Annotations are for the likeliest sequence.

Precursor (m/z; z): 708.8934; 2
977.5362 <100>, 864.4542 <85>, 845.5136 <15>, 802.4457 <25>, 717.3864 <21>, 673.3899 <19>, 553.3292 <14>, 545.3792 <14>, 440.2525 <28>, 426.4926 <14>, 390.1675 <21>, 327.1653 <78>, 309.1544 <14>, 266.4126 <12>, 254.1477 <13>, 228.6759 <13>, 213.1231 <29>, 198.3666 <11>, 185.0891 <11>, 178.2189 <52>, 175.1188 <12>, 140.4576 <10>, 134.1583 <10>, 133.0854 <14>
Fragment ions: y1 = 175.1188, b2 = 213.1231, b3-H2O = 309.1544, b3 = 327.1653, b4 = 440.2525, b5 = 553.3292, y6 = 717.3864, y7 = 864.4542, y8 = 977.5362
Plausible peptides: {"[+27.9949]-LANILFTQELAR": 0.85}
Elemental formula: C64H105N17O19; Calculated monoisotopic mass: 1415.7773 Da; Explained intensity: 60%; Protein match: Retinol dehydrogenase 11 (RDH11, Q8TC12); Protein positions: 207-218; Species: Homo sapiens; Precursor neutral mass: 1415.772 Da

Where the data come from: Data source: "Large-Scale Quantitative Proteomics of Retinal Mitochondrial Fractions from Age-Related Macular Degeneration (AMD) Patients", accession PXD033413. The sample material stems from Homo sapiens. Proteins were digested with trypsin. Spectrometer: Orbitrap Fusion Lumos.